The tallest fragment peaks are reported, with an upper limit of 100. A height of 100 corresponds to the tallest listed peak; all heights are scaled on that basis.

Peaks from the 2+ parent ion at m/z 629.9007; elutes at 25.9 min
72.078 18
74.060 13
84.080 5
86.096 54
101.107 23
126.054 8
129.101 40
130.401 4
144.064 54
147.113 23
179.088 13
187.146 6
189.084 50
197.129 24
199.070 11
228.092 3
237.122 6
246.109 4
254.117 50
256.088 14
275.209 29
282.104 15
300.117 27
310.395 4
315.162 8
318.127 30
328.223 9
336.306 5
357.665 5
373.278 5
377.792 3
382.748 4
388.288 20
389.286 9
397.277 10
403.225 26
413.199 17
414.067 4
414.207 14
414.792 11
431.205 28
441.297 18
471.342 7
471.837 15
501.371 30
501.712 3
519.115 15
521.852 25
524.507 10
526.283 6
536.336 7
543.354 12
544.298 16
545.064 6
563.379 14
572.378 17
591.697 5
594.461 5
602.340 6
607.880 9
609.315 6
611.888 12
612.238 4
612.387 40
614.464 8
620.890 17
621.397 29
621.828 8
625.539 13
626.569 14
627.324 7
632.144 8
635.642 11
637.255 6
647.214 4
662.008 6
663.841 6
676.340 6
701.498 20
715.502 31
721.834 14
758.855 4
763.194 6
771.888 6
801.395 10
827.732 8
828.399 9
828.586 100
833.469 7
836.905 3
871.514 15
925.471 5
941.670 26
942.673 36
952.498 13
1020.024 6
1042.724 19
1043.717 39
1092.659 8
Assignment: DTTIITILLKK [firm, 99%]
Modified residues: none | Precursor mass error: -3.1 ppm | Intensity explained: 50% | Bonds covered: 10 of 10 | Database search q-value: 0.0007 | Source protein: A-kinase anchoring protein 3 (AKAP3, A0A3Q2HIA1) | Neutral mass: 1257.787 Da
Marked peaks:
74.060 → imm T
84.080 → imm K-NH3
86.096 → imm L/I
101.107 → imm K
129.101 → y1-H2O
147.113 → y1
189.084 → a2
199.070 → b2-H2O
275.209 → y2
300.117 → b3-H2O
318.127 → b3
328.223 → internal TII
388.288 → y3
413.199 → b4-H2O
414.792 → y7++
431.205 → b4
471.342 → y8++
501.371 → y4
521.852 → y9++
526.283 → b5-H2O
544.298 → b5
563.379 → y10-H2O++
572.378 → y10++
614.464 → y5
620.890 → precursor-H2O++
621.397 → precursor-NH3++
627.324 → b6-H2O
715.502 → y6
828.586 → y7
871.514 → b8
941.670 → y8
1042.724 → y9

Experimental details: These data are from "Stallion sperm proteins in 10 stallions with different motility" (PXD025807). Organism(s): Equus caballus. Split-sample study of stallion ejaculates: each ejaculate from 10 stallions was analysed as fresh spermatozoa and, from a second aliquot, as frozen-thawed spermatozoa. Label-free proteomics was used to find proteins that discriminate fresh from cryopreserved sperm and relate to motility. Proteins were cut into peptides with trypsin. Acquired with CID fragmentation.